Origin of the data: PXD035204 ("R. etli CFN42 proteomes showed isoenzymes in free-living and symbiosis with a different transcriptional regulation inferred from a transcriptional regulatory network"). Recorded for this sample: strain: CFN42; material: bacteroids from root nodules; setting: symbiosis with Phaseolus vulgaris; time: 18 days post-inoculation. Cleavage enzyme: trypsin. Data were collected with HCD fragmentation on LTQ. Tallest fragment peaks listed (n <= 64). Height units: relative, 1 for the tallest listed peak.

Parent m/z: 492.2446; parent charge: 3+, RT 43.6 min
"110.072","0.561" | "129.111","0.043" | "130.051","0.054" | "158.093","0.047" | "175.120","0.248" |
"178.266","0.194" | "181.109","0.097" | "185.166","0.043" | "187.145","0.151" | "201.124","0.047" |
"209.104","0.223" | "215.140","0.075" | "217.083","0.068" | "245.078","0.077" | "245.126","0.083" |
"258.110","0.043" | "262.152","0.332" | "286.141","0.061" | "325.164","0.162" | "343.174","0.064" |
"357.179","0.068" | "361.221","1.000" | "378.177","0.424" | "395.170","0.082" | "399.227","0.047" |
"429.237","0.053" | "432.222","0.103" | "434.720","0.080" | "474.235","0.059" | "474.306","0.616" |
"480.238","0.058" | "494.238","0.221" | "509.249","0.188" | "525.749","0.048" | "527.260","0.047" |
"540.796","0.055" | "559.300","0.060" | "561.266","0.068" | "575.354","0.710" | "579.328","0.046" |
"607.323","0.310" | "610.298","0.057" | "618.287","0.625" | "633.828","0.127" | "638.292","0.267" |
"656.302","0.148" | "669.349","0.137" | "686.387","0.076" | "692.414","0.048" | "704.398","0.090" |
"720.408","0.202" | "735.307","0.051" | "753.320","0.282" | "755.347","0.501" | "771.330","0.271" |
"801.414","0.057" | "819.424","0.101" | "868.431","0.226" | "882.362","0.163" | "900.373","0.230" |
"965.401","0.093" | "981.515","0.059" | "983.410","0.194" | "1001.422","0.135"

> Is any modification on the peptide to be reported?
Yes, the following: deamidation on N7.

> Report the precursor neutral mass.
The m/z less the proton mass (1.00728), all multiplied by 3, is 1473.712 Da.

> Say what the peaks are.
175.120	y1
262.152	y2
361.221	y3
474.306	y4
575.354	y5
704.398	y6
819.424	y7
343.174	b3
527.260	b5
656.302	b6
771.330	b7
900.373	b8
1001.422	b9
158.093	y1-NH3
245.126	y2-NH3
686.387	y6-H2O
801.414	y7-H2O
325.164	b3-H2O
509.249	b5-H2O
638.292	b6-H2O
753.320	b7-H2O
882.362	b8-H2O
983.410	b9-H2O
187.145	internal TL-CO
215.140	internal TL
217.083	internal SE
245.078	internal EN[+0.9840]

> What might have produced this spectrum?
EGRPSEN[+0.9840]ETLVSR
Certainty: almost certain

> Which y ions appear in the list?
y1, y2, y3, y4, y5, y6 and y7.

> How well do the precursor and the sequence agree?
theoretical_mz=492.2426; error=+4.1 ppm.

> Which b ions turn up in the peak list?
b3, b5, b6, b7, b8 and b9.